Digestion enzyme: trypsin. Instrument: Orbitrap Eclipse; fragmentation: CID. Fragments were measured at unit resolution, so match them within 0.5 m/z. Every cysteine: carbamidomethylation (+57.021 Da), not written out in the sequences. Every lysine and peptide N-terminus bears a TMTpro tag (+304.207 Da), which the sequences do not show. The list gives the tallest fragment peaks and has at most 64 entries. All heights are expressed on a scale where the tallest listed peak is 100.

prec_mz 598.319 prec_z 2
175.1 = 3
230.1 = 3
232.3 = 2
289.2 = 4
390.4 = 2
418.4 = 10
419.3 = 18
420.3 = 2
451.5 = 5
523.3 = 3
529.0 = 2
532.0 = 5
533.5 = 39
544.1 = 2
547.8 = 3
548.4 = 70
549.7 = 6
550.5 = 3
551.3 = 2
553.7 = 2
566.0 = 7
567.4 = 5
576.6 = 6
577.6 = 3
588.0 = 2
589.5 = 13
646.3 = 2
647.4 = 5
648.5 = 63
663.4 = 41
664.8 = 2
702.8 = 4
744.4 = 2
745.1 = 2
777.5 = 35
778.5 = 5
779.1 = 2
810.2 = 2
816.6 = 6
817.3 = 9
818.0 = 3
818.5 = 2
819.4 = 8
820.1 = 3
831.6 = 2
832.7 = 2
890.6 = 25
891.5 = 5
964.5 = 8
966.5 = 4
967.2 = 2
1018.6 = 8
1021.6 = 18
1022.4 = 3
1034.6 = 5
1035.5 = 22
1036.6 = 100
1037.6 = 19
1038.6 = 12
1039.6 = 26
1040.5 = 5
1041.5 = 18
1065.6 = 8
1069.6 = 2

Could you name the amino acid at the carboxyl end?
It is arginine (R).

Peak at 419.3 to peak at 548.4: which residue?
The residue mass of glutamate (E) is 129.0, which matches the gap of 129.1.

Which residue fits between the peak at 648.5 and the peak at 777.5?
The observed gap, 129.0, agrees with the residue mass of glutamate (E), 129.0.

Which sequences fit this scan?
LDDELMR
Posterior probability: 99%

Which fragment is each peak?
548.4 (y4), 648.5 (b3), 663.4 (y5), 533.5 (b2), 777.5 (b4), 890.6 (b5), 419.3 (y3), 1021.6 (b6), 589.5 (precursor-H2O^2), 418.4 (b1), 891.5 (b5 isotope), 289.2 (y2-NH3), 175.1 (y1), 646.3 (y5-NH3), 420.3 (y3 isotope)

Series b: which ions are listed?
b1, b2, b3, b4, b5 and b6.